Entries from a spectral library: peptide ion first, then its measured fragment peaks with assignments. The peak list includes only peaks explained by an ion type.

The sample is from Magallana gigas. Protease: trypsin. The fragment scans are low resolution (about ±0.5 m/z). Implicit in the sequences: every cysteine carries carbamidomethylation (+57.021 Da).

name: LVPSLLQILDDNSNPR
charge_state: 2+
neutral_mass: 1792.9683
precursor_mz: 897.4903
mz_array: [272.16, 587.27, 623.46, 702.31, 751.55, 782.73, 791.64, 817.34, 818.32, 864.53, 865.63, 888.60, 930.42, 931.40, 977.53, 978.65, 1043.51, 1044.49, 1092.53, 1171.56, 1172.50, 1284.59, 1522.80, 1523.77]
intensity_array: [4, 4, 2, 6, 4, 10, 100, 12, 5, 8, 4, 8, 14, 5, 8, 4, 8, 4, 3, 6, 3, 3, 6, 5]
label: ["y2", "y5", "b6", "y6", "b7", "y14-H2O²⁺", "y14²⁺", "y7", "y7 isotope", "b8", "b8 isotope", "p-H2O²⁺", "y8", "y8 isotope", "b9", "b9 isotope", "y9", "y9 isotope", "b10", "y10", "y10 isotope", "y11", "b14", "b14 isotope"]
P(correct): 0.99

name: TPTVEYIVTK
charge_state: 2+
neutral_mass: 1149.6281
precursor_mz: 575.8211
mz_array: [199.12, 300.31, 347.37, 460.39, 467.92, 476.88, 525.47, 528.33, 566.63, 623.40, 624.53, 752.47, 753.44, 851.51, 903.55, 934.56, 952.52, 953.57]
intensity_array: [11, 9, 5, 6, 24, 14, 71, 7, 100, 22, 5, 72, 21, 23, 5, 7, 29, 16]
label: ["b2", "b3", "y3", "y4", "y8-H2O²⁺", "y8²⁺", "y9²⁺", "b5", "p-H2O²⁺", "y5", "y5 isotope", "y6", "y6 isotope", "y7", "b8", "y8-H2O", "y8", "y8 isotope"]
P(correct): 0.99

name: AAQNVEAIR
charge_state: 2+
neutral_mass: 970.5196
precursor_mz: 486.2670
mz_array: [175.17, 243.25, 288.34, 359.40, 406.47, 415.39, 451.12, 467.37, 471.27, 477.22, 587.40, 613.44, 701.46, 780.46, 797.43, 829.52]
intensity_array: [12, 5, 8, 15, 15, 48, 15, 24, 14, 100, 9, 7, 30, 5, 14, 6]
label: ["y1", "a3", "y2", "y3", "y7-H2O²⁺", "y7²⁺", "y8²⁺", "b5-NH3", "y4-NH3", "p-H2O²⁺", "y5", "b6", "y6", "b8-NH3", "b8", "y7"]
P(correct): 0.99